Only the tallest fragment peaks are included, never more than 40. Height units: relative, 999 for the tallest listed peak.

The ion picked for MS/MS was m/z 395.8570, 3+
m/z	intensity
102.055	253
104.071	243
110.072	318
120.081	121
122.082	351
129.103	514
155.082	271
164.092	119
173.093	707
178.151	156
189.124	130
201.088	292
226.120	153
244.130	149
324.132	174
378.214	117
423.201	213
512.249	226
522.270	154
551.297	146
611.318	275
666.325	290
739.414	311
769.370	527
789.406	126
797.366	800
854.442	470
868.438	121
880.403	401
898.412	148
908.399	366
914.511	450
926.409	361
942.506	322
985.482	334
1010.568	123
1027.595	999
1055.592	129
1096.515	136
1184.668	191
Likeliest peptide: AEMDKVEGHVA
Estimated confidence: 0.99
Modifications: none | Monoisotopic mass: 1184.5496 Da | Error: -0.3 ppm | Bond coverage: 7 of 10 | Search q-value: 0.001 | From protein: Multidrug resistance-associated protein 1 (ABCC1, P33527) | Protein positions: 693-703 | Taxon: Homo sapiens | Stretches of unproven order: A1-E2, E7-H9
Ion assignments:
y2+ 189.124
y5+ 512.249
y6+ 611.318
y7+ 739.414
y8+ 854.442
y9+ 985.482
b2+ 201.088
b10+ 1096.515
a2+ 173.093
EGH internal 324.132
VEGH internal 423.201
immonium E 102.055
immonium H 110.072

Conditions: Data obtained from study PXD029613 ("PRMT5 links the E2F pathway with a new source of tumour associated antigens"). The sample originates from Homo sapiens. Immunopeptidomics of HLA class I peptides from HCT116 colon cancer cells treated with the PRMT5 inhibitor T1-44 or DMSO vehicle. The aim is to find retained-intron-derived peptides presented on MHC class I after PRMT5 inhibition. Conditions of this sample: strain: HCT116; material: colon cancer cells. No protease was added before measurement. MS instrument: Orbitrap Fusion Lumos.